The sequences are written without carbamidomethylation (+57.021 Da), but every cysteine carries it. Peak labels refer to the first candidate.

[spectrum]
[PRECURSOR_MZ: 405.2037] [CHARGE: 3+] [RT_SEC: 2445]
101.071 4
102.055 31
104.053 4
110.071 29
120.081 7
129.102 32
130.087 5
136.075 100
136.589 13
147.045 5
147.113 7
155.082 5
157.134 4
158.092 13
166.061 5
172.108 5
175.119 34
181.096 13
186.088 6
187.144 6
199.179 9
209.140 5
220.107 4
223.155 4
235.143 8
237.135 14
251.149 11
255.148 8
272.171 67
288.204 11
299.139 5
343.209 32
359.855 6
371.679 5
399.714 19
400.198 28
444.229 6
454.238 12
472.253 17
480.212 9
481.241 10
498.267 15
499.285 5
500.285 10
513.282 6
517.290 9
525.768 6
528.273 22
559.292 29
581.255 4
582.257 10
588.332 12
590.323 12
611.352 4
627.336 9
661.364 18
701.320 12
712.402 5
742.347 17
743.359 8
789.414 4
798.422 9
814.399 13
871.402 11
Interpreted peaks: y1 +R at 175.119 | y2 +P at 272.171 | y2(2+) at 136.589 | y3 +A at 343.209 | y3(2+) at 172.108 | y4 +E at 472.253 | y7 +GGD at 701.320 | y8 +I at 814.399 | y10(2+) +VH at 525.768 | b3 +YVH at 400.198 | b4 +I at 513.282 | b7 +GGD at 742.347 | b7(2+) at 371.679 | b8 +E at 871.402 | y1-17 at 158.092 | y2-17 at 255.148 | y4-18 at 454.238 | a2 at 235.143 | internal-VH-28 at 209.140 | internal-HI-28 at 223.155 | internal-VH at 237.135 | internal-HI at 251.149 | E immonium at 102.055 | H immonium at 110.071 | Y immonium at 136.075
Peptide: YVHIGGDEAPR
Estimated probability: 0.99
Other candidates: -
PTMs: none | Molecular formula: C53H80N16O17 | Share of listed intensity explained: 58%

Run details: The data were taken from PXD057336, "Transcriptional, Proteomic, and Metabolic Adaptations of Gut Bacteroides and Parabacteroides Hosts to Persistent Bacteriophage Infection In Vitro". The digestion used trypsin. Recorded with HCD fragmentation (instrument: Orbitrap Exploris 480).